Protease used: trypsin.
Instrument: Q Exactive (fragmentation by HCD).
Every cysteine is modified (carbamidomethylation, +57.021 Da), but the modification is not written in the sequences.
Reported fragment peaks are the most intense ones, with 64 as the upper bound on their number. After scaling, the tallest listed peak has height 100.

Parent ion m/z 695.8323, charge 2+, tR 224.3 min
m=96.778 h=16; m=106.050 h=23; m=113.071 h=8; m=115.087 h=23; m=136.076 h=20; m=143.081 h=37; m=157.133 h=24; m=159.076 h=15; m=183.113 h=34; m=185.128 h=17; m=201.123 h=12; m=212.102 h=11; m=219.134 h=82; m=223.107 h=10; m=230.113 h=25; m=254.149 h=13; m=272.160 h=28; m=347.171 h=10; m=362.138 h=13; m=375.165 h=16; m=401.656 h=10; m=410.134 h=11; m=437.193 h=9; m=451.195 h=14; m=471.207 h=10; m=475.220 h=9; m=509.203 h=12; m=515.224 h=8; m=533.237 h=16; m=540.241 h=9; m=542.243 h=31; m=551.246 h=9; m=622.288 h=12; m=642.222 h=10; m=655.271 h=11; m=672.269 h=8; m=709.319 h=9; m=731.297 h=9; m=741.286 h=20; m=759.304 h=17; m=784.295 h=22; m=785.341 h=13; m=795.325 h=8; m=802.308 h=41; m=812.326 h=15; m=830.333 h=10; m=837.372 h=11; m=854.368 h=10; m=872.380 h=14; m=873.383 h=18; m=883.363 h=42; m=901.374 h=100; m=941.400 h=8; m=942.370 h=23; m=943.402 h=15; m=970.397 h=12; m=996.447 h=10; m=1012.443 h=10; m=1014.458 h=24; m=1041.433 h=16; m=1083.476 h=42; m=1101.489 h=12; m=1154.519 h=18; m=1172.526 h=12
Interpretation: AASYFDM(ox)VISAIS (firm)
Mods: oxidation on M7
Elemental formula: C62H95N13O21S
Cleavages seen: 10 of 12
Peptide ends: one end was not made by the enzyme
Residues the ladder does not order: Y4-F5
Fragment ions: b8 at 901.374; y2 at 219.134; b10-H2O at 1083.476; b8-H2O at 883.363; b7 at 802.308; b2 at 143.081; y3-H2O at 272.160; b3 at 230.113; int. AI-CO at 157.133; b9 at 1014.458; y1 at 106.050; a2 at 115.087; b7-H2O at 784.295; Imm-Y at 136.076; a8 at 873.383; b11-H2O at 1154.519; int. AI at 185.128; b4-H2O at 375.165; int. AS at 159.076; int. DM(ox)V at 362.138; int. FDM(ox)V at 509.203; b10 at 1101.489; b11 at 1172.526; y2-H2O at 201.123; b8-CH4SO at 837.372; b3-H2O at 212.102; b6 at 655.271; int. FDM(ox) at 410.134; b9-H2O at 996.447; b5 at 540.241; int. DM(ox)VI at 475.220